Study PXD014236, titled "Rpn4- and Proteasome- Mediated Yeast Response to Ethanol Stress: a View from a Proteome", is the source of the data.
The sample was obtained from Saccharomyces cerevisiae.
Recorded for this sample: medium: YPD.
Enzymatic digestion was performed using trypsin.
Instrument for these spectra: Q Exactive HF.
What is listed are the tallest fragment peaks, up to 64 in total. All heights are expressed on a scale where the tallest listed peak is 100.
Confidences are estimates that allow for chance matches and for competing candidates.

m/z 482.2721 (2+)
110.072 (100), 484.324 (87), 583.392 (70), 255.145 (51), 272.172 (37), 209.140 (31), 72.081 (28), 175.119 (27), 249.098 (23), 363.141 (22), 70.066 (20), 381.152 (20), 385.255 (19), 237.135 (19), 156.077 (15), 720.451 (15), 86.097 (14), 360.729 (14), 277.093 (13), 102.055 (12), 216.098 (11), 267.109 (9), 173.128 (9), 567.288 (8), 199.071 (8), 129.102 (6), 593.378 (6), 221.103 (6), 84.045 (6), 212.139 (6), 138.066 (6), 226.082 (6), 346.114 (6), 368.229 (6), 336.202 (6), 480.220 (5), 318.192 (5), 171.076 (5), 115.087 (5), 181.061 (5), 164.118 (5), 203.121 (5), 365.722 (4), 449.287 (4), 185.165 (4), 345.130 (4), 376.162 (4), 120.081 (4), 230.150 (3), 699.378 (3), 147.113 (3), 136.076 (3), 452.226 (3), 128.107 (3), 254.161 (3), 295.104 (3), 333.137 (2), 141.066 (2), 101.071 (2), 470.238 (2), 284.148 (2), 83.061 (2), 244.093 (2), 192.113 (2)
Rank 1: NEHVVLPR (99%)
PTMs: none | Calculated monoisotopic mass: 962.5298 Da | Mass error: -0.1 ppm | Backbone bonds with an ion: 6 of 7 | Source protein: Hexokinase-2 (HXK2, P04807) | Position in protein: 275-282 | Precursor neutral mass: 962.530 Da | Specificity: one end was not made by the enzyme
Interpreted peaks:
- 175.119: y1
- 272.172: y2
- 385.255: y3
- 484.324: y4
- 583.392: y5
- 720.451: y6
- 360.729: y6(2+)
- 244.093: b2
- 381.152: b3
- 480.220: b4
- 254.161: y2-H2O
- 255.145: y2-NH3
- 368.229: y3-NH3
- 226.082: b2-H2O
- 363.141: b3-H2O
- 216.098: a2
- 452.226: a4
- 209.140: internal HV-CO
- 237.135: internal HV
- 249.098: internal EH-H2O
- 267.109: internal EH
- 336.202: internal HVV
- 449.287: internal HVVL
- 70.066: Imm-P
- 72.081: Imm-V
- 84.045: Imm-E-H2O
- 86.097: Imm-L/I
- 102.055: Imm-E
- 110.072: Imm-H